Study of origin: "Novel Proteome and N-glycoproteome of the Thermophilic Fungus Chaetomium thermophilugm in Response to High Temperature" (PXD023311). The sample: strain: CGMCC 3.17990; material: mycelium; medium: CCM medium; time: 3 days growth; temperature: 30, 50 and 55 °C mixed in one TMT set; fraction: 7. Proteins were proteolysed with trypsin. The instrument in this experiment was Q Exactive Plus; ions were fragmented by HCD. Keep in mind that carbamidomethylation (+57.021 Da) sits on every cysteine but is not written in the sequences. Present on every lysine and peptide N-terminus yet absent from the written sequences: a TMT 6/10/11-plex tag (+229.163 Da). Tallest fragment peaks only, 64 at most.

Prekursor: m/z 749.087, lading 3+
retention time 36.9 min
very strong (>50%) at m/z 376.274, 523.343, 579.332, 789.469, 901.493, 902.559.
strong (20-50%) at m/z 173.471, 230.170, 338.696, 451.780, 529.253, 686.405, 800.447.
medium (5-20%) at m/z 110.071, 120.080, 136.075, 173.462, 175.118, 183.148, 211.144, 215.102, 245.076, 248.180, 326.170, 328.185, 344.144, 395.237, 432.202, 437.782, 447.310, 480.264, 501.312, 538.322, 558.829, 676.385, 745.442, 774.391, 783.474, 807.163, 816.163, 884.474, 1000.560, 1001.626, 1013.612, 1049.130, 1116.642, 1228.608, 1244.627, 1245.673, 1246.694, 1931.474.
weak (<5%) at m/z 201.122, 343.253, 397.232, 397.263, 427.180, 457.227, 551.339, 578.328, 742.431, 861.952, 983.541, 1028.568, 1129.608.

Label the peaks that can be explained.
376.274: y1, 523.343: y2, 686.405: y3, 800.447: y4, 901.493: y5, 1000.560: y6, 1129.608: y7, 1244.627: y8, 480.264: b2, 579.332: b3, 676.385: b4, 789.469: b5, 902.559: b6, 1001.626: b7, 1116.642: b8, 884.474: y5-NH3, 983.541: y6-NH3, 551.339: a3, 183.148: PI-CO internal, 201.122: VT internal, 211.144: PI internal, 215.102: VD internal, 245.076: DE internal, 328.185: IVD internal, 344.144: VDE internal, 457.227: IVDE internal, 538.322: PIIVD internal, 120.080: imm(F), 136.075: imm(Y), 230.170: cleaved tag

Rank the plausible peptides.
1) SYVPIIVDEVTNYFK (99%)